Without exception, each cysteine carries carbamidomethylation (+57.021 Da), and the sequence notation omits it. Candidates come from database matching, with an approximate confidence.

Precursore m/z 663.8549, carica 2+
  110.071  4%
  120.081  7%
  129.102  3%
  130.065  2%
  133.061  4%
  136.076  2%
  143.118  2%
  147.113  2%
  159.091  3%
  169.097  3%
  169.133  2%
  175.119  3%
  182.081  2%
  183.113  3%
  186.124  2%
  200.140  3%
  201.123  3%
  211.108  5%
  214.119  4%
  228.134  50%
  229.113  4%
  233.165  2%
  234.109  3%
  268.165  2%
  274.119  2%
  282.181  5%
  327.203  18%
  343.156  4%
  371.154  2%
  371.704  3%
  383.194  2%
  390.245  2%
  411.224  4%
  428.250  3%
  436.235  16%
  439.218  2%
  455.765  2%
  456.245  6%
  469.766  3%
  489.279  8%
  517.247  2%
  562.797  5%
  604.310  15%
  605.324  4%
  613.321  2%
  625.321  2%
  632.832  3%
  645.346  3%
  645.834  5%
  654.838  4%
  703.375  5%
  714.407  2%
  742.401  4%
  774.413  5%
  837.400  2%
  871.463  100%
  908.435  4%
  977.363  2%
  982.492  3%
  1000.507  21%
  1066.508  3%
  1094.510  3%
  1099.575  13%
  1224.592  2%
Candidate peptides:
- LNVEPAVDASGVR | 0.99
Modified residues: none | Elemental formula: C56H95N17O20 | Calculated monoisotopic mass: 1325.6939 Da | Precursor mass error: +1.0 ppm | Intensity explained: 70% | Cleavages seen: 8 of 12 | Order not fixed by the main ion series: L1-N2, A9-V12
Fragment ions: int. PA at 169.097, y1 at 175.119, int. NV-CO at 186.124, a2 at 200.140, b2-NH3 at 211.108, int. NV at 214.119, b2 at 228.134, int. PAV at 268.165, b3 at 327.203, int. PAVD at 383.194, a4 at 428.250, y9^2 at 436.235, b4-NH3 at 439.218, b4 at 456.245, y5 at 489.279, y6 at 604.310, y7 at 703.375, y8 at 774.413, y9 at 871.463, y10-H2O at 982.492, y10 at 1000.507, y11 at 1099.575

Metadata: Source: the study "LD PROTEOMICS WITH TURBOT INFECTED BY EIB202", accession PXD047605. The biological source of the sample is Scophthalmus maximus. Sample conditions: material: liver lipid droplets; time: 48 hours post-injection; treatment: PBS injection (control). Protein cleavage by trypsin. Run on Q Exactive HF, fragmented with HCD.